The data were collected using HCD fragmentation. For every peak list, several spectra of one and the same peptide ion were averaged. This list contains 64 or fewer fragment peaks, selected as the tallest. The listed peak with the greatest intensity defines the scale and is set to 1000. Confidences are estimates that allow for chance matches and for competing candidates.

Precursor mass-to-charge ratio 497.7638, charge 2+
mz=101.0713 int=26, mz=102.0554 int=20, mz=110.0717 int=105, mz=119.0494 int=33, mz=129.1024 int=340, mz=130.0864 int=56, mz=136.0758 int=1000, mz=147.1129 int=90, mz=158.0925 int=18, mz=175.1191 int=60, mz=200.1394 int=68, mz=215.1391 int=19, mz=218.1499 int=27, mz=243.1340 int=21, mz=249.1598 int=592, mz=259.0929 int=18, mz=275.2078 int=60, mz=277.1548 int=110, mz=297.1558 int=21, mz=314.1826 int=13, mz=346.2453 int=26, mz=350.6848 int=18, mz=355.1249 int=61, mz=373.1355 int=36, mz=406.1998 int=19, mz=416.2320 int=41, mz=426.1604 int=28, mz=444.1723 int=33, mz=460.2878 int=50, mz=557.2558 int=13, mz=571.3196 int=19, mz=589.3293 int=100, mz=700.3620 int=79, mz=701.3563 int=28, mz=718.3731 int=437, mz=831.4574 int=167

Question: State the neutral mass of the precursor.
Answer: Neutral mass = 2 × (m/z − 1.00728) = 993.513 Da.

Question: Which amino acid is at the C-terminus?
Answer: Lysine, written K.

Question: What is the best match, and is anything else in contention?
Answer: YLEENAKK [99%]

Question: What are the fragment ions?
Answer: imm(E) = 102.0554 | y1-H2O = 129.1024 | y1-NH3 = 130.0864 | imm(Y) = 136.0758 | y1 = 147.1129 | internal AK = 200.1394 | internal LE-CO = 215.1391 | internal LE = 243.1340 | a2 = 249.1598 | internal EE = 259.0929 | y2 = 275.2078 | b2 = 277.1548 | internal NAK = 314.1826 | y3 = 346.2453 | y6-H2O²⁺ = 350.6848 | internal EEN-H2O = 355.1249 | internal EEN = 373.1355 | b3 = 406.1998 | y7²⁺ = 416.2320 | internal EENA = 444.1723 | y4 = 460.2878 | y5-H2O = 571.3196 | y5 = 589.3293 | y6-H2O = 700.3620 | y6-H2O+i = 701.3563 | y6 = 718.3731 | y7 = 831.4574

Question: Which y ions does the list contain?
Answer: y1, y2, y3, y4, y5, y6 and y7.

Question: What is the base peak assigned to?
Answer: Identity of m/z 136.0758: imm(Y) - the immonium ion of tyrosine.

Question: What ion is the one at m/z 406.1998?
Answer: The signal at m/z 406.1998 corresponds to b3, namely the first 3 residues (YLE), charge 1+.

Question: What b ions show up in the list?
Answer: b2 and b3.